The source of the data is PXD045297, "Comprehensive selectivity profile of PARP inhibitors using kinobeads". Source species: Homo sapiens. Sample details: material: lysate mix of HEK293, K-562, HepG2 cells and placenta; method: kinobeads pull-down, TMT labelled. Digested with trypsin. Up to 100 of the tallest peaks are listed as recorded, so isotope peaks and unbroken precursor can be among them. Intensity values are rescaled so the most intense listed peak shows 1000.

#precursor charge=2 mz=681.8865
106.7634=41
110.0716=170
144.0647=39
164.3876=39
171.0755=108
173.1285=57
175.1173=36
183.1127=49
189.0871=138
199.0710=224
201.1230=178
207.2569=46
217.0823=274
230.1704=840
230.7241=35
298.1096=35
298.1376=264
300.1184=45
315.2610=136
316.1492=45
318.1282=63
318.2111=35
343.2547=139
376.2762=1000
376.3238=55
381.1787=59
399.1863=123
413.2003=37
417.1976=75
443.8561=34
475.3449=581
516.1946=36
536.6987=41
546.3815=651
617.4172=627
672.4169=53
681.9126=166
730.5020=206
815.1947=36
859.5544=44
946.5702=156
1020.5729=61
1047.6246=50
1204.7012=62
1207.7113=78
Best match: DTVTSELAAVK(+229.16)
Probability correct: 99%
Mods: a TMT 6/10/11-plex tag on K11; Elemental formula: C56[13C]4H104N13[15N]O21; Theoretical neutral mass: 1361.7605 Da; Precursor error: -1.5 ppm; Explained intensity: 78%; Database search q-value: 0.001; From protein: Mitogen-activated protein kinase kinase kinase kinase 2 (MAP4K2, Q12851); Taxon: Homo sapiens; Stretches of unproven order: D1-T2
What each peak is: y1 376.2762, intact tag 230.1704, y3 546.3815, y4 617.4172, y2 475.3449, b2 217.0823, b3-H2O 298.1376, b2-H2O 199.0710, y5 730.5020, int(TV) 201.1230, y7 946.5702, a2 189.0871, b4-H2O 399.1863, b4 417.1976, int(TSE) 318.1282, int(TV-CO) 173.1285, y8 1047.6246, int(TV-H2O) 183.1127, b3 316.1492, int(TSE-H2O) 300.1184, y6 859.5544